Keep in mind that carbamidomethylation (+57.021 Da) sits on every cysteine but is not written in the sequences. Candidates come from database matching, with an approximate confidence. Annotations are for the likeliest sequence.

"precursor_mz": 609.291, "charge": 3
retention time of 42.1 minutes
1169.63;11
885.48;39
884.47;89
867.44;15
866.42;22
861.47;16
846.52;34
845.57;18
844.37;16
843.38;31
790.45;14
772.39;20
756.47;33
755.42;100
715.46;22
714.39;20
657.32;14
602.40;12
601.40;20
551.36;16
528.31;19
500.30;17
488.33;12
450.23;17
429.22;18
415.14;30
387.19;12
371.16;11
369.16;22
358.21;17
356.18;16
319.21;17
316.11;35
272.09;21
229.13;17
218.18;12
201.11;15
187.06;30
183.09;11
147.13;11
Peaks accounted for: 755.42: y7 | 884.47: y8 | 885.48: y8 M+1 | 316.11: b3 | 756.47: y7 M+1 | 843.38: b8 | 187.06: b2 | 415.14: b4 | 866.42: y8-H2O | 772.39: b7 | 528.31: b5 | 450.23: y4 | 500.30: a5 | 319.21: y3 | 551.36: y5 | 844.37: b8 M+1 | 201.11: y2-NH3 | 867.44: y8-H2O M+1 | 657.32: b6 | 218.18: y2 | 1169.63: y11 | 147.13: y1
First choice: ADEVLEDAVEFGTMTAK
Probability: 99%
PTMs: none
Formula: C78H124N18O30S
Calculated monoisotopic mass: 1824.8451 Da
Bond coverage: 14 of 16
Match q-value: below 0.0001
Source protein: SHOCT domain-containing protein (Nmar_1021, A9A3I5)
Residues: 28-44

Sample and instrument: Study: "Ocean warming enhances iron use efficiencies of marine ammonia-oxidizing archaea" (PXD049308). The material is from Nitrosopumilus maritimus SCM1. Sample details: strain: SCM1; material: whole cells; medium: trace metal clean medium with 1 mM ammonia. Peptides were produced with trypsin as the protease. Mass spectrometer: Orbitrap Fusion. Fragments were measured at unit resolution, so match them within 0.5 m/z.